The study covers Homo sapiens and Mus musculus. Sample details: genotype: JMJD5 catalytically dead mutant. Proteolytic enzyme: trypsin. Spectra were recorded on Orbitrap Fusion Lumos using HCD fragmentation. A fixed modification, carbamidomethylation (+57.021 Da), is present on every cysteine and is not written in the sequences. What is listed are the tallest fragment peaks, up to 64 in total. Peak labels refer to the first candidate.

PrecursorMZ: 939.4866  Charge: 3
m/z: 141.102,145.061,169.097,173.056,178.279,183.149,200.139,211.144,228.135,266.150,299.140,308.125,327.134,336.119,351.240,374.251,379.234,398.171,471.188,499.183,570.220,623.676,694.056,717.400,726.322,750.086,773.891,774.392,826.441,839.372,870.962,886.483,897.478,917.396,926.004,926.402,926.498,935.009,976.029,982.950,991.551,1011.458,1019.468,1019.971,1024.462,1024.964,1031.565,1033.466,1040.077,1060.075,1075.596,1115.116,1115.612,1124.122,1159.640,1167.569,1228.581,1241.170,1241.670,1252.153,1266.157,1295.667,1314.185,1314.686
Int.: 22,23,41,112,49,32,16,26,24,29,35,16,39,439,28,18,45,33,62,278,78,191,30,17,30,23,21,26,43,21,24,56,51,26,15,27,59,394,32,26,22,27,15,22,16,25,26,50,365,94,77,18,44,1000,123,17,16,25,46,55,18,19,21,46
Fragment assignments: 1124.122: y21(2+), 336.119: b2, 935.009: y17(2+), 1040.077: y19(2+), 499.183: b3, 1159.640: y22(2+), 173.056: b1, 570.220: b4, 1075.596: y20(2+), 471.188: a3, 926.498: y17-NH3(2+), 886.483: y16(2+), 1314.686: y24-NH3(2+) M+1, 1241.670: y23(2+) M+1, 379.234: PAPL internal, 1115.612: y21-NH3(2+), 169.097: AP internal, 327.134: YY internal, 299.140: YY-CO internal, 398.171: YYA internal, 183.149: PL-CO internal, 266.150: PAP internal, 211.144: PL internal, 1031.565: y19-NH3(2+), 1241.170: y23(2+), 145.061: a1, 991.551: y18(2+), 141.102: AP-CO internal, 1314.185: y24-NH3(2+), 1115.116: y21-H2O(2+), 374.251: y3, 200.139: y2-H2O, 308.125: a2, 926.004: y17-H2O(2+)
Likeliest peptide: (+43.01)-EYYAPAPLPPGVSGFLPWRTAERAK [tentative]
Measured neutral mass: 2815.438 Da